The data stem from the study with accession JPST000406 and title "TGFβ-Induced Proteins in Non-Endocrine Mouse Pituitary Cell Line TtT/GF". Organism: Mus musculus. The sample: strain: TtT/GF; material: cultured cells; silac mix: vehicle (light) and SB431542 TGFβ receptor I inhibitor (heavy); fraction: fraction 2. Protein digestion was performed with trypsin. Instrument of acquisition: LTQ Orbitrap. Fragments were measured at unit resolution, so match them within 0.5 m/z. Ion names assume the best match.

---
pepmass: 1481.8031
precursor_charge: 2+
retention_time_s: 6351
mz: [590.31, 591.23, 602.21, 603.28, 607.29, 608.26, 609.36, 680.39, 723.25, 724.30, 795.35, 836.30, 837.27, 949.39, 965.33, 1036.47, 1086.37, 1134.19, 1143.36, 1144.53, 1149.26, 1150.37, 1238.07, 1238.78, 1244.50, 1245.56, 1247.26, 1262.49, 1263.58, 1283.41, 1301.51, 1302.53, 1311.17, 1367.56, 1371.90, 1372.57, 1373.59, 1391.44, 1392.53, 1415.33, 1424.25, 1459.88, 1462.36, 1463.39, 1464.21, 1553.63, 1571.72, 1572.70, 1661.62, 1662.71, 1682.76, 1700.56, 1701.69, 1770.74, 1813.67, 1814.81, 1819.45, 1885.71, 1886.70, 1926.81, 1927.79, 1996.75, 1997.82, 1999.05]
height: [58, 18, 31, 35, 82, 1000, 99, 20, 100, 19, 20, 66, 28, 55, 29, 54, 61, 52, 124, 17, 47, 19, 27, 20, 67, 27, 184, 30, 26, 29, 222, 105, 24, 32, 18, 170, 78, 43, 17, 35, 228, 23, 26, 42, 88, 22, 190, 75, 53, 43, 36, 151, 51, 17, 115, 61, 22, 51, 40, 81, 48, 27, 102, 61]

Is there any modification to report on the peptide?
Yes. To report: a heavy SILAC label on R29.

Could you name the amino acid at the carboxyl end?
Arginine, R.

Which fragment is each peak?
[(608.26, "y6"), (723.25, "y7 +D"), (836.30, "y8 +I"), (949.39, "y9 +I"), (1086.37, "y10 +H"), (1143.36, "y11 +G"), (1301.51, "y13 +GT"), (1372.57, "y14 +A"), (1571.72, "y16 +AQ"), (1700.56, "y17 +E"), (1813.67, "y18 +L"), (1926.81, "y19 +L"), (1997.82, "y20 +A"), (1134.19, "y23(2+) +VAV"), (1247.26, "y25(2+) +PE"), (1311.17, "y26(2+) +Q"), (1367.56, "y27(2+) +L"), (1424.25, "y28(2+) +L"), (795.35, "b7"), (965.33, "b9 +AV"), (1036.47, "b10 +A"), (1262.49, "b12 +LL"), (1661.62, "b16"), (590.31, "y6-H2O"), (1283.41, "y13-H2O"), (1553.63, "y16-H2O"), (1682.76, "y17-H2O"), (1996.75, "b20-NH3"), (609.36, "y6 isotope"), (724.30, "y7 isotope"), (837.27, "y8 isotope"), (1144.53, "y11 isotope"), (1263.58, "b12 isotope"), (1302.53, "y13 isotope"), (1662.71, "b16 isotope"), (1814.81, "y18 isotope"), (1927.79, "y19 isotope")]

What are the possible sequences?
DLLQPEVAVALLEAQAGTGHIIDPATSAR(+6.02) [99%]

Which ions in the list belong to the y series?
y6, y7, y8, y9, y10, y11, y13, y14, y16, y17, y18, y19, y20, y23, y25, y26, y27 and y28.